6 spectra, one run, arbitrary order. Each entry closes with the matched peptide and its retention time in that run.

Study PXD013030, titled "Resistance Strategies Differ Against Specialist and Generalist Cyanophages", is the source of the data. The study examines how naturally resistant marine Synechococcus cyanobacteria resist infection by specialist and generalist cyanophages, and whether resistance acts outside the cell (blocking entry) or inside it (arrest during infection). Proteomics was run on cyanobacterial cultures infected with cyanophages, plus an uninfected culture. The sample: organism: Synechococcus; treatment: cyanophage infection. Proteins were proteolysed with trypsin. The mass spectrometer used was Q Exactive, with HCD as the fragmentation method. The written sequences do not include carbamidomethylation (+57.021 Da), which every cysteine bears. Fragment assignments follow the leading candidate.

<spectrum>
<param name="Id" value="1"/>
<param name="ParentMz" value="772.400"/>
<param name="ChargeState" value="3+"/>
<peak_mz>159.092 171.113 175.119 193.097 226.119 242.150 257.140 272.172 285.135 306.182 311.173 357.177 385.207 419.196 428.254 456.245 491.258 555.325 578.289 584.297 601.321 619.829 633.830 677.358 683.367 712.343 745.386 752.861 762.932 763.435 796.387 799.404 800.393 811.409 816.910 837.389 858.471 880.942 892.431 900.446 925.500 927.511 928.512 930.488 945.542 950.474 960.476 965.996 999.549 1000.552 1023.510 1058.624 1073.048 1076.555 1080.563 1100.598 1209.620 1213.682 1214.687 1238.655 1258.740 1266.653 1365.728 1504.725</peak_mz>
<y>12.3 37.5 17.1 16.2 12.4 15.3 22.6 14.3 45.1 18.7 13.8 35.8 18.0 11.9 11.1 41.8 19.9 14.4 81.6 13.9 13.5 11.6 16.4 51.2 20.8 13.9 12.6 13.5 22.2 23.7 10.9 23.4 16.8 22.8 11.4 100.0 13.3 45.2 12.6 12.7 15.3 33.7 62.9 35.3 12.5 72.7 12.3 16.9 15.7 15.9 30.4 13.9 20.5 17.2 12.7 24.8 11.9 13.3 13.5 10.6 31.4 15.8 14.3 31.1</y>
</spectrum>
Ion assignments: imm. W = 159.09, b2 = 171.11, y1 = 175.12, int(AVDA) = 357.18, b4 = 385.21, y8++ = 419.20, a5 = 428.25, b5 = 456.25, y5 = 491.26, y6 = 578.29, b13++ = 633.83, y7 = 677.36, b8 = 683.37, y14++ = 752.86, b16-NH3++ = 811.41, y15++ = 816.91, y8 = 837.39, y17++ = 880.94, y18++ = 930.49, y9 = 950.47, y19++ = 966.00, y20++ = 1023.51, y21++ = 1073.05, b12 = 1080.56, a13 = 1238.66, b13 = 1266.65, b14 = 1365.73, y14 = 1504.73
Proposed peptide: VAVDAVGAKPGDWVICVSSSAAR, 0.99
RT (min): 168.0

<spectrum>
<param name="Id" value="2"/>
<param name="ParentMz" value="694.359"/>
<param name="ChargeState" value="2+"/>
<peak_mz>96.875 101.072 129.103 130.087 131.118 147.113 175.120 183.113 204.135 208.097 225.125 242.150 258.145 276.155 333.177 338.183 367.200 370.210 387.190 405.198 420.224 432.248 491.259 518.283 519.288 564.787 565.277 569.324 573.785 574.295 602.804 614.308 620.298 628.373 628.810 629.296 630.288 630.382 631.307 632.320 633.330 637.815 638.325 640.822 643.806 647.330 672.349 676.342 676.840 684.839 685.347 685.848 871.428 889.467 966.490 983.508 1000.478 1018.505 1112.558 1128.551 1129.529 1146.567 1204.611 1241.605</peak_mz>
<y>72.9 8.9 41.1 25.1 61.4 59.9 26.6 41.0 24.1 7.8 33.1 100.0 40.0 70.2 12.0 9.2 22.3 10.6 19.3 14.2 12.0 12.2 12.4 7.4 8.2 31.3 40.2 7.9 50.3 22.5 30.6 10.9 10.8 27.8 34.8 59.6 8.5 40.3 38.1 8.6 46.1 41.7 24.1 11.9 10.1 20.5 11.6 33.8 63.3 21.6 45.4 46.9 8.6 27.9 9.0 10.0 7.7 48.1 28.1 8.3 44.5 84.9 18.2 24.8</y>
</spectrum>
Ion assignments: imm. Q = 101.07, y1-H2O = 129.10, y1-NH3 = 130.09, y1 = 147.11, b2-NH3 = 225.13, b2 = 242.15, y2-H2O = 258.15, y2 = 276.16, b3 = 370.21, y3-H2O = 387.19, y3 = 405.20, y4 = 518.28, y9-H2O++ = 564.79, y9-NH3++ = 565.28, y9++ = 573.79, y10-H2O++ = 628.81, y10-NH3++ = 629.30, y10++ = 637.82, y5 = 647.33, precursor-H2O++ = 685.35, precursor-NH3++ = 685.85, y7 = 889.47, b8-NH3 = 966.49, b8 = 983.51, y8 = 1018.51, b9 = 1112.56, y9-H2O = 1128.55, y9-NH3 = 1129.53, y9 = 1146.57, b10 = 1241.61
Proposed peptide: LQQENKELEEK, 0.99
RT (min): 50.8

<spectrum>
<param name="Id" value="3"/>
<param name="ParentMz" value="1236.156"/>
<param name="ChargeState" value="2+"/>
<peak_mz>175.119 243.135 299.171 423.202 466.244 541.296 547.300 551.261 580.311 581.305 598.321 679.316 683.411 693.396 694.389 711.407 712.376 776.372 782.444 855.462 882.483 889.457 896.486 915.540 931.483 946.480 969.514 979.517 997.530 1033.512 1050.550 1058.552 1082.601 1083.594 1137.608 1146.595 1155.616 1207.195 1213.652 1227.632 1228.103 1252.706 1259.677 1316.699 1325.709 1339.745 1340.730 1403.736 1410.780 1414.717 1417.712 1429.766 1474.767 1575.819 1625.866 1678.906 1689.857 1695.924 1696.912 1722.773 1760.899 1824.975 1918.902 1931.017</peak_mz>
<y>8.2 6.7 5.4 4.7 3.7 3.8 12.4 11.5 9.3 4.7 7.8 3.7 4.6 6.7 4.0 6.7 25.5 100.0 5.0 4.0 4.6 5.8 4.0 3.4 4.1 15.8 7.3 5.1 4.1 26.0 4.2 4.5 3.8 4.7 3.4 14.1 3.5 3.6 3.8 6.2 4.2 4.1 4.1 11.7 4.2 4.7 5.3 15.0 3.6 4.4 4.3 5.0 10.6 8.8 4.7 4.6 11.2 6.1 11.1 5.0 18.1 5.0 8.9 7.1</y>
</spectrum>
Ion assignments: y1 = 175.12, b2 = 243.14, int(IGQ) = 299.17, y3 = 423.20, b5 = 541.30, y5 = 551.26, b6-H2O = 580.31, b6 = 598.32, y7 = 679.32, a7 = 683.41, b7-H2O = 693.40, b7 = 711.41, y8-CH4SO = 712.38, y8 = 776.37, b8 = 782.44, y10-CH4SO = 882.48, y9 = 889.46, b9 = 896.49, y10 = 946.48, y11-CH4SO = 969.51, b10-H2O = 979.52, b10 = 997.53, y11 = 1033.51, b11-H2O = 1050.55, y23++ = 1058.55, y12-CH4SO = 1082.60, y12 = 1146.60, b12 = 1155.62, precursor-NH3++ = 1227.63, y14-CH4SO = 1252.71, y13 = 1259.68, y14 = 1316.70, b14 = 1325.71, y15 = 1403.74, y16-CH4SO = 1410.78, y16 = 1474.77, y17 = 1575.82, y18-CH4SO = 1625.87, b18-NH3 = 1678.91, y18 = 1689.86, b18 = 1695.92, y19 = 1760.90, y21 = 1931.02
Proposed peptide: ELIGQGIANTASGLLSGLPGAGATM[Oxidation]R, 0.99
RT (min): 222.7

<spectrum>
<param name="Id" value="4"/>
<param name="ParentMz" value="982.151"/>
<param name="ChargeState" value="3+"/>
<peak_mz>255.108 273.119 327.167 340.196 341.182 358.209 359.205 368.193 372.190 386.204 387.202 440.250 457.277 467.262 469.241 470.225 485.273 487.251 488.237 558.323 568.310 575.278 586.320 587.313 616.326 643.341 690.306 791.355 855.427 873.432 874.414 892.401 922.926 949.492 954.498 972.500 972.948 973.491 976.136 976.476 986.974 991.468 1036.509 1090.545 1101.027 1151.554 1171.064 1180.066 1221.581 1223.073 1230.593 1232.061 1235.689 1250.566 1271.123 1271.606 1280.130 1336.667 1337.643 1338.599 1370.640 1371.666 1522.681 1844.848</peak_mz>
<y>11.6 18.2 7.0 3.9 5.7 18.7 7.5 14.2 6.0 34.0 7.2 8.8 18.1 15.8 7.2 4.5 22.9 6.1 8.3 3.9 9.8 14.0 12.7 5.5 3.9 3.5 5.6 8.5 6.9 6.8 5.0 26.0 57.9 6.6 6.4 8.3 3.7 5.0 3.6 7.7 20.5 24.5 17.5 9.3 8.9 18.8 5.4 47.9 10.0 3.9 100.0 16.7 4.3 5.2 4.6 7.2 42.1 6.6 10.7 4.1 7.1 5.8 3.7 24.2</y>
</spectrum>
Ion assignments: b4-H2O = 255.11, b4 = 273.12, a5 = 358.21, y3 = 359.21, b5-H2O = 368.19, b5 = 386.20, a6 = 457.28, b6-H2O = 467.26, b6 = 485.27, a7 = 558.32, b7-H2O = 568.31, y5 = 575.28, b7 = 586.32, b8 = 643.34, y6 = 690.31, y7 = 791.36, b10-H2O = 855.43, b10 = 873.43, y8 = 892.40, y18++ = 922.93, b11-H2O = 954.50, b11 = 972.50, precursor-NH3+++ = 976.48, y19++ = 986.97, y9 = 991.47, y20++ = 1036.51, y10 = 1090.55, y21++ = 1101.03, y22++ = 1151.55, y23-H2O++ = 1171.06, y23++ = 1180.07, y24-H2O++ = 1221.58, y24++ = 1230.59, y11 = 1250.57, y25-H2O++ = 1271.12, y25-NH3++ = 1271.61, y25++ = 1280.13, y26++ = 1336.67, y15 = 1522.68, y18 = 1844.85
Proposed peptide: GGSALVTGTEVKPPQGGASCVVTTDSESPR, 0.99
RT (min): 121.5

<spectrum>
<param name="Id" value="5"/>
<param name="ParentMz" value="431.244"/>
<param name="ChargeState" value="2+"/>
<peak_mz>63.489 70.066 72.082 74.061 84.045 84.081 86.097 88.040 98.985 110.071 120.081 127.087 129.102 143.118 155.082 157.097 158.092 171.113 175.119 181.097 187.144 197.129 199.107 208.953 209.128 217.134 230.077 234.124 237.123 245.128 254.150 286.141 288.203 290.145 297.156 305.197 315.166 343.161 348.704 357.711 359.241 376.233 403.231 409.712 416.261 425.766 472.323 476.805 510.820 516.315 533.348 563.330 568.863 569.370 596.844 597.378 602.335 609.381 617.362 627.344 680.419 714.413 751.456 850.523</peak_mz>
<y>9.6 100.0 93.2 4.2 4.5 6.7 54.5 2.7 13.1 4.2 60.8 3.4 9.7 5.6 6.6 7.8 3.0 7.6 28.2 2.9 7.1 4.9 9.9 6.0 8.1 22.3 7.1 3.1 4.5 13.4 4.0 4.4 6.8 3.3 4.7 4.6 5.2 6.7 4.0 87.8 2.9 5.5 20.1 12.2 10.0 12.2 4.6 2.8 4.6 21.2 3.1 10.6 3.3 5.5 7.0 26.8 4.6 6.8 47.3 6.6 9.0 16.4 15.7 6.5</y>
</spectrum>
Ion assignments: imm. P = 70.07, imm. T = 74.06, imm. L/I = 86.10, imm. D = 88.04, imm. F = 120.08, y1-NH3 = 158.09, int(PT-CO) = 171.11, y1 = 175.12, int(PT-H2O) = 181.10, int(PT) = 199.11, a2 = 217.13, b2 = 245.13, y2 = 290.15, y6-H2O++ = 348.70, y6++ = 357.71, y3 = 403.23, y4 = 516.32, y5 = 617.36, y6 = 714.41
Proposed peptide: FPTILDR, 0.99
RT (min): 134.8

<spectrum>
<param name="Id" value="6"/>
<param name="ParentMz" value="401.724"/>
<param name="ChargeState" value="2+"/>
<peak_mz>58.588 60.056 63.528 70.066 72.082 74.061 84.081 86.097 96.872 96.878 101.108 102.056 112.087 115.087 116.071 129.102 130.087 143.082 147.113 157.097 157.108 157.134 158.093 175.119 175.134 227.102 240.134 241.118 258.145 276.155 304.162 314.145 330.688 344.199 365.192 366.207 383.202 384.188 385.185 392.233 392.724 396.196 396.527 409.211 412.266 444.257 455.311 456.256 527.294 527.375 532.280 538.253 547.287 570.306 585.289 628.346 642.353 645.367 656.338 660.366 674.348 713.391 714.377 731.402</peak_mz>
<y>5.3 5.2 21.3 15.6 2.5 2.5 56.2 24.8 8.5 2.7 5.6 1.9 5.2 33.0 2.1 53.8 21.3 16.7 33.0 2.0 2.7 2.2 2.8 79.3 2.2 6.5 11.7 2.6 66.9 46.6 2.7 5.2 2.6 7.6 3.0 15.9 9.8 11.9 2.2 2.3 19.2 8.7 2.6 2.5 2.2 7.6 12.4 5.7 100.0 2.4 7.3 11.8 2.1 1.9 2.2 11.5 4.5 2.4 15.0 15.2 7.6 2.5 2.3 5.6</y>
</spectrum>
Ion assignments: imm. K-NH3 = 84.08, imm. L/I = 86.10, imm. K = 101.11, imm. E = 102.06, imm. R-NH3 = 112.09, a2 = 115.09, y1-H2O = 129.10, y1-NH3 = 130.09, b2 = 143.08, y1 = 147.11, y2-H2O = 258.15, y2 = 276.16, y5++ = 330.69, y6++ = 366.21, precursor-H2O++ = 392.72, b4 = 412.27, int(ALRD) = 456.26, b5 = 527.29, y4 = 547.29, a6 = 628.35, y5-H2O = 642.35, b6 = 656.34, y5 = 660.37, y6-H2O = 713.39, y6-NH3 = 714.38, y6 = 731.40
Proposed peptide: AALRDEK, 0.99
RT (min): 43.8